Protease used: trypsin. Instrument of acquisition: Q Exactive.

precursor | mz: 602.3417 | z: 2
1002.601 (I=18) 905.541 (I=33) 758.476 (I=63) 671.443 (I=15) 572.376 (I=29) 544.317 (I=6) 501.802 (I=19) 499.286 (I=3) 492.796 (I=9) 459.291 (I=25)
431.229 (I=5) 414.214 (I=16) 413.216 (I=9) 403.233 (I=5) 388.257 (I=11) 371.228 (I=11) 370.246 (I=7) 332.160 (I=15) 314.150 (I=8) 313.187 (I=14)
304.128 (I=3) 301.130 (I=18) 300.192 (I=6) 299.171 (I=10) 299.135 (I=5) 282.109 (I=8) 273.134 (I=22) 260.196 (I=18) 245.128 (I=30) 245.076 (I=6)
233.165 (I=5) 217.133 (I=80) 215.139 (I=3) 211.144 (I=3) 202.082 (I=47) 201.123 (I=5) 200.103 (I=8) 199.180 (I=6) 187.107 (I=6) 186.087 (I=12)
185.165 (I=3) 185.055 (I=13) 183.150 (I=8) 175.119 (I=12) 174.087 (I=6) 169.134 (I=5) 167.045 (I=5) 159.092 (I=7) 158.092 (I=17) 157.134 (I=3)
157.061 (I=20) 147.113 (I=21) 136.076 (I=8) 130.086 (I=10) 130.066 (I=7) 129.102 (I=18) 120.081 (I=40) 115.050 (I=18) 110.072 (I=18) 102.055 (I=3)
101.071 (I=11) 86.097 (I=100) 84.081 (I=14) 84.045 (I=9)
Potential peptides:
* SNPFSVLAQLK (confidence 99%)
Modifications: none
Formula: C55H90N14O16
Calculated mass: 1202.6659 Da
Cleavages seen: 9 of 10
Order taken from the database: S1-N2
Ion assignments: 84.045 immonium Q-NH3, 84.081 immonium K-NH3, 86.097 immonium L/I, 101.071 immonium Q, 120.081 immonium F, 129.102 y1-H2O, 130.086 y1-NH3, 147.113 y1, 174.087 a2, 185.055 b2-NH3, 187.107 internal-SV, 200.103 internal-AQ, 202.082 b2, 217.133 internal-PF-CO, 245.128 internal-PF, 260.196 y2, 282.109 b3-NH3, 299.135 b3, 300.192 internal-SVL, 313.187 internal-LAQ, 314.150 internal-PFS-H2O, 332.160 internal-PFS, 370.246 y3-H2O, 371.228 y3-NH3, 388.257 y3, 431.229 internal-PFSV, 459.291 y4, 492.796 y9-H2O^2+, 501.802 y9^2+, 572.376 y5, 671.443 y6, 758.476 y7, 905.541 y8, 1002.601 y9